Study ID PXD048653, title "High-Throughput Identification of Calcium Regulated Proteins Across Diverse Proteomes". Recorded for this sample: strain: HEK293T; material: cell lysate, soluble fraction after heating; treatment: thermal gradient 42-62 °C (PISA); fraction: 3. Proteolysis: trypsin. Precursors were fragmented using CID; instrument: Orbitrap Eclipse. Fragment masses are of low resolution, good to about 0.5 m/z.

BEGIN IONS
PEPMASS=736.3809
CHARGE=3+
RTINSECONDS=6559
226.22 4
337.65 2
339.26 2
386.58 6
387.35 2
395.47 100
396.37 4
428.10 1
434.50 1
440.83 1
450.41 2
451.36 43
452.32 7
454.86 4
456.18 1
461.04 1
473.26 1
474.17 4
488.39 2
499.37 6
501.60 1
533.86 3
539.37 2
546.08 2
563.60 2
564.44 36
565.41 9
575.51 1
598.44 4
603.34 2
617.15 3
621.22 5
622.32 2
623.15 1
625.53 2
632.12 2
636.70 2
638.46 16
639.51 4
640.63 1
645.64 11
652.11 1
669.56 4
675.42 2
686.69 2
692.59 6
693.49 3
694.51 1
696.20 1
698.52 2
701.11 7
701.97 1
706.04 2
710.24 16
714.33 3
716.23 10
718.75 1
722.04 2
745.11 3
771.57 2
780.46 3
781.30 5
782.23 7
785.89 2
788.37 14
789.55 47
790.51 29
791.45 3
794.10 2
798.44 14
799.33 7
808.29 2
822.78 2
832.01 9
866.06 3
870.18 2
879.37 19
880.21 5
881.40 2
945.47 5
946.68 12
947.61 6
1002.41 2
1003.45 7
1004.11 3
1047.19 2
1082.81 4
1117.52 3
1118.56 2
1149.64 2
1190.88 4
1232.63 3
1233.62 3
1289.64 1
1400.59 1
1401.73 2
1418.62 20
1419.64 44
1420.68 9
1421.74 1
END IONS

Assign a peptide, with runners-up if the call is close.
(+304.21)-SFVC(+57.02)FGDDGEPQLK(+304.21) - 0.99

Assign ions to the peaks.
226.22 y1++, 395.47 y4++, 451.36 y1, 452.32 y1 iso1, 564.44 y2, 565.41 y2 iso1, 603.34 y8++, 638.46 b3, 639.51 b3 iso1, 645.64 b9++, 692.59 y3, 693.49 y3 iso1, 710.24 b10++, 780.46 b4-H2O, 789.55 y4, 790.51 y4 iso1, 798.44 b4, 799.33 b4 iso1, 879.37 b13++, 945.47 b5, 1117.52 b7, 1118.56 b7 iso1, 1232.63 b8, 1289.64 b9, 1418.62 b10

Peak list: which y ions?
y1, y2, y3, y4 and y8.